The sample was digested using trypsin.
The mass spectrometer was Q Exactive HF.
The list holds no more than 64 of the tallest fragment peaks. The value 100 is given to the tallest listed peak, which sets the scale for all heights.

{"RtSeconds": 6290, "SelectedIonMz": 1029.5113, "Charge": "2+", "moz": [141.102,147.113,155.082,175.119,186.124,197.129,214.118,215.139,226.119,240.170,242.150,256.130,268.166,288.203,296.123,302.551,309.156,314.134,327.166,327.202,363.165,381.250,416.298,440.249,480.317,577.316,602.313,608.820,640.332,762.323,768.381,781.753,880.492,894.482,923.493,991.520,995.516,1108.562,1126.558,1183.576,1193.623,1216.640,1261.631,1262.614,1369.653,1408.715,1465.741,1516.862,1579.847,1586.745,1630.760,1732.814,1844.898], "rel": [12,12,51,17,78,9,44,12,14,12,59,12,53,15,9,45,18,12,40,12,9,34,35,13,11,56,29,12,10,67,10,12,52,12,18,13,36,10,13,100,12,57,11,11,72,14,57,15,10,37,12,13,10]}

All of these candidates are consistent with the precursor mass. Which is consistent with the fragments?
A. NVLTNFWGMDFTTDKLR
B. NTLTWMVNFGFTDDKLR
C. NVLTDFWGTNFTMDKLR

Answer: A

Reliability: 99%
Ions assigned: 1183.576 is y10, 186.124 is a2, 1369.653 is y11, 880.492 is y7, 214.118 is b2, 995.516 is y8, 416.298 is y3, 175.119 is y1, 288.203 is y2, 1126.558 is y9, 327.202 is b3, 1630.760 is y13, 1844.898 is y15, 363.165 is internal-TNF